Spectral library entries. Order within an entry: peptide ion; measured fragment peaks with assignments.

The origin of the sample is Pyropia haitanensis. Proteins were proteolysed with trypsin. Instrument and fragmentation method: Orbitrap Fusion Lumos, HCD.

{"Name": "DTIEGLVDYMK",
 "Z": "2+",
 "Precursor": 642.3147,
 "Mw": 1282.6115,
 "ms2": [[120.080,5],[129.101,8,"y(1)-H2O"],[130.064,6],[130.085,5,"y(1)-NH3"],[136.075,10,"imm. Y"],[144.066,13],[147.114,12,"y(1)"],[162.275,5],[178.199,7],[178.235,48],[187.144,7,"TI-CO internal"],[189.087,29,"a(2)"],[197.129,6,"TI-H2O internal"],[199.072,15,"b(2)-H2O"],[215.140,15,"TI internal"],[217.083,31,"b(2)"],[243.133,15,"IE internal"],[262.207,6],[278.153,10,"y(2)"],[284.161,12],[300.156,7,"IEG internal"],[312.157,32,"b(3)-H2O"],[441.219,27,"y(3)"],[479.207,8],[480.204,6],[496.239,9],[514.248,6],[548.268,11],[556.250,27,"y(4)"],[557.264,12],[655.315,29,"y(5)"],[656.326,7],[664.329,11],[732.383,7],[768.412,11],[825.422,100,"y(7)"],[936.455,24,"y(8)-H2O"],[954.464,87,"y(8)"],[1002.763,7],[1067.556,25,"y(9)"]]}
Confidence: 99%

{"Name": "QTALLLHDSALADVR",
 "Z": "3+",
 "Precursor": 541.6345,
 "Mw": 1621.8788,
 "ms2": [[136.075,17],[139.692,4],[157.133,6,"AL-CO internal"],[175.120,11,"y(1)"],[178.222,31],[183.148,6],[184.107,7],[185.093,6],[185.129,9,"AL internal"],[227.173,5],[251.152,6,"LH internal"],[253.095,7,"HD internal"],[255.145,6],[264.667,8],[272.169,6],[274.187,100,"y(2)"],[283.136,6,"b(3)-H2O"],[336.692,8],[369.208,11],[389.218,9,"y(3)"],[396.226,9,"b(4)-H2O"],[437.742,12,"b(8)-H2O²⁺"],[449.767,8],[460.251,15,"y(4)"],[481.286,7],[492.250,30,"y(9)²⁺"],[508.283,7],[509.312,14,"b(5)-H2O"],[510.299,10,"b(5)-NH3"],[519.760,8],[528.322,23],[533.290,7],[548.797,9,"y(10)²⁺"],[573.335,21,"y(5)"],[605.354,12],[622.395,13,"b(6)-H2O"],[643.352,7],[644.368,16,"y(6)"],[645.340,7],[687.382,13],[688.375,7],[710.297,10],[716.341,18],[731.411,28,"y(7)"],[747.933,10],[846.435,46,"y(8)"],[879.396,7],[983.485,17,"y(9)"],[984.520,12],[1033.517,8,"b(10)-NH3"]]}
Confidence: 99%